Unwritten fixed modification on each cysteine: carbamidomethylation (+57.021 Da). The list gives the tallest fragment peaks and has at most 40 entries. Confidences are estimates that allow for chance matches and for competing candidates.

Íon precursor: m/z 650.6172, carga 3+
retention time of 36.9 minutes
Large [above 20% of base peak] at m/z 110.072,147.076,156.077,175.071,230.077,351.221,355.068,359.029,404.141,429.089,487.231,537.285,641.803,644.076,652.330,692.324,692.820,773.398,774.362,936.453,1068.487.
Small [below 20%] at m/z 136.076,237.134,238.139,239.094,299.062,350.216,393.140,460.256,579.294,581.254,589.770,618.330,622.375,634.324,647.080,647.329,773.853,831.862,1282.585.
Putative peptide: SSNDYTSQMYSAKPYAH
Confidence: near certain, 99%
Elemental formula: C84H120N22O30S
Calculated monoisotopic mass: 1948.8261 Da
Backbone bonds with an ion: 8 of 16
Protein: Protein phosphatase EYA3 (EYA3, Q99504)
Taxon: Homo sapiens
Order taken from the database: N3-D4, S7-M9, S11-K13, P14-A16
Fragment ions:
| m/z | ion |
|---|---|
| 110.072 | imm H |
| 136.076 | imm Y |
| 147.076 | a2 |
| 156.077 | y1 |
| 175.071 | b2 |
| 230.077 | internal-ND |
| 393.140 | internal-NDY |
| 404.141 | b4 |
| 460.256 | internal-AKPY |
| 487.231 | y4 |
| 589.770 | y10-17^2+ |
| 641.803 | y11^2+ |
| 692.324 | y12^2+ |
| 692.820 | y12^2+ M+1 |
| 773.398 | y7 |
| 773.853 | y13^2+ |
| 936.453 | y8 |
| 1282.585 | y11 |

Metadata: The sample originates from Homo sapiens. The data were collected using HCD fragmentation.